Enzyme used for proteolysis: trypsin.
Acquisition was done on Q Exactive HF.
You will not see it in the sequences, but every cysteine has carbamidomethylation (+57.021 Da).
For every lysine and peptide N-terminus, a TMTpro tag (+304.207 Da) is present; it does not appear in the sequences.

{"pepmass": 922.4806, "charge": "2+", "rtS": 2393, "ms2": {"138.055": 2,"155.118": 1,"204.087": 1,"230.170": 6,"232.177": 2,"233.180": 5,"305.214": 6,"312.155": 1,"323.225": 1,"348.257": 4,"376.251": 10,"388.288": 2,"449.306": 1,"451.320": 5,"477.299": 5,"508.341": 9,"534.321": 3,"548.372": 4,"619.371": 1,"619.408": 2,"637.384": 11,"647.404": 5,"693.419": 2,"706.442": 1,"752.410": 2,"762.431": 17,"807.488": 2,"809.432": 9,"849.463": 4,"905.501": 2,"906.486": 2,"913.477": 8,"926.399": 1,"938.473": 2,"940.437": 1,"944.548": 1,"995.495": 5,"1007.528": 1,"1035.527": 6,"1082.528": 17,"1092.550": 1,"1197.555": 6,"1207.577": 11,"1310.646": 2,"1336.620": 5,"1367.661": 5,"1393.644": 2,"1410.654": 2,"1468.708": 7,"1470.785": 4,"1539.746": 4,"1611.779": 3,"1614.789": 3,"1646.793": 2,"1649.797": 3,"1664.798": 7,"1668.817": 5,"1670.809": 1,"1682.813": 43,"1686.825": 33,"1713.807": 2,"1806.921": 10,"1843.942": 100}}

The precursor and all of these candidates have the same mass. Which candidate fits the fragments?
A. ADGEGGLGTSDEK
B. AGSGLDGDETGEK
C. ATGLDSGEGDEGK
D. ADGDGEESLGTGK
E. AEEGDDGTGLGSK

Final answer: C, ATGLDSGEGDEGK.

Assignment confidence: 99%
Assignments: whole tag (305.21), a1 (348.26), b1 (376.25), a2 (449.31), y1 (451.32), b2 (477.30), y2 (508.34), b3 (534.32), y3-H2O (619.37), a4 (619.41), y3 (637.38), b4 (647.40), y4 (752.41), b5 (762.43), y5 (809.43), b6 (849.46), b7 (906.49), prec-H2O++ (913.48), y6 (938.47), y7 (995.50), a8 (1007.53), b8 (1035.53), y8 (1082.53), b9 (1092.55), y9 (1197.56), b10 (1207.58), y10 (1310.65), b11 (1336.62), y11 (1367.66), b12 (1393.64), y12 (1468.71), prec (1843.94)